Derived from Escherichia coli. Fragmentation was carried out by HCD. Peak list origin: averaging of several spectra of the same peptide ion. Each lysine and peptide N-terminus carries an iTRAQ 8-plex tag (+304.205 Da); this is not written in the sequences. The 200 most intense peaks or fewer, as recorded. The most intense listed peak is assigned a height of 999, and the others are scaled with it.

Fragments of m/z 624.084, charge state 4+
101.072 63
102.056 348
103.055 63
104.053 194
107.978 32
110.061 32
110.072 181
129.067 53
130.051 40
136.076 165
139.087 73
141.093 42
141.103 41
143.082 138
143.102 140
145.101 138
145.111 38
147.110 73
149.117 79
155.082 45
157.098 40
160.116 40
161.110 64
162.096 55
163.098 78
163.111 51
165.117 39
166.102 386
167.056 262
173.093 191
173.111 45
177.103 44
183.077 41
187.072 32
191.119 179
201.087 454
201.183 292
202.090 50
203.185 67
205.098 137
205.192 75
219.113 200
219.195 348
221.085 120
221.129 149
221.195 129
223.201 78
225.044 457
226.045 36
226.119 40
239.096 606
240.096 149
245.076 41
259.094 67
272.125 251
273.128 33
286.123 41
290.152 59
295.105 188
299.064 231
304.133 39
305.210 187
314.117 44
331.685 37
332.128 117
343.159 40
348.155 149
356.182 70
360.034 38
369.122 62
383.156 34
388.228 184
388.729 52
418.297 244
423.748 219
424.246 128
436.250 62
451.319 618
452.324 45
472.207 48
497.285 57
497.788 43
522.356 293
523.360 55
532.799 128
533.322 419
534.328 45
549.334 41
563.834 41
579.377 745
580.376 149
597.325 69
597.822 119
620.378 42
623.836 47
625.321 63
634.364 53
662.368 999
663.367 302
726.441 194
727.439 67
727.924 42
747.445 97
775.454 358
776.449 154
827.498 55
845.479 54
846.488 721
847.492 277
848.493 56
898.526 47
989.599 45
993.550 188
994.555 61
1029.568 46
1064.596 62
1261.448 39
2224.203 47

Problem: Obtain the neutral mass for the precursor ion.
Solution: From (m/z − 1.00728) × 4 we get 2492.307 Da.

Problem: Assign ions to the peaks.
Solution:
451.32: y1 +K
522.36: y2 +A
579.38: y3 +G
726.44: y4 +F
827.50: y5 +T
898.53: y6 +A
1029.57: y7 +M
418.30: b1 +I
533.32: b2 +D
662.37: b3 +E
775.45: b4 +I
846.49: b5 +A
993.55: b6 +F
1064.60: b7 +A
634.36: a3
747.45: a4
272.13: int AEA
286.12: int MAT-H2O
290.15: int AFA
304.13: int MAT
314.12: int AEM-H2O
332.13: int AEM
343.16: int AEAA
348.16: int FAE
102.06: immonium E
104.05: immonium M
305.21: cleaved tag
273.13: int AEA iso1
452.32: y1 iso1
523.36: y2 iso1
534.33: b2 iso1
580.38: y3 iso1
663.37: b3 iso1
727.44: y4 iso1
776.45: b4 iso1
847.49: b5 iso1
848.49: b5 iso2
994.56: b6 iso1

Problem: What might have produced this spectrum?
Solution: IDEIAFAEAAEMATFGAK (almost certain, 99%)